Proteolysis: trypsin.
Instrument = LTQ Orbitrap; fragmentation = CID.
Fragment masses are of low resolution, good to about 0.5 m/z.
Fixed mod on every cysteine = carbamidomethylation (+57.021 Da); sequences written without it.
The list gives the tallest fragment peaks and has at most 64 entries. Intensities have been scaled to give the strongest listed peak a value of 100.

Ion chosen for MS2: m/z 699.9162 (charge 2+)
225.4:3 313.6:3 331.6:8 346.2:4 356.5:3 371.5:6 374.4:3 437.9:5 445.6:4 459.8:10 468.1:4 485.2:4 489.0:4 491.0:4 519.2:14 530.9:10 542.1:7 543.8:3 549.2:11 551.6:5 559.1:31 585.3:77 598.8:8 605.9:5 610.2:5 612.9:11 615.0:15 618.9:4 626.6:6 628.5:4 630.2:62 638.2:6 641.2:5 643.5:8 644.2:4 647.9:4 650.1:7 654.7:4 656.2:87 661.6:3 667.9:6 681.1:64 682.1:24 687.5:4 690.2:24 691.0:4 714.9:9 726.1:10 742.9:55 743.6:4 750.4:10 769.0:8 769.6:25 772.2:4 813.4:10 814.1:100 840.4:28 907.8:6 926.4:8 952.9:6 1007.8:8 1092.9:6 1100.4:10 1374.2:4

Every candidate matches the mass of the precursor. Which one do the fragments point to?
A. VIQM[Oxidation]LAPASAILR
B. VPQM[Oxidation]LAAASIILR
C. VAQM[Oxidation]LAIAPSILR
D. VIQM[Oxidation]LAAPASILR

Answer: C
Matched b and y ion counts: 5 for A, 5 for B, 11 for C and 5 for D.

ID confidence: confident
Peaks accounted for: 542.1 [b5-NH3], 559.1 [b5], 585.3 [y5], 615.0 [y11(2+)], 630.2 [b6], 638.2 [y6-H2O], 656.2 [y6], 726.1 [b7-NH3], 769.6 [y7], 814.1 [b8], 840.4 [y8], 1100.4 [y10]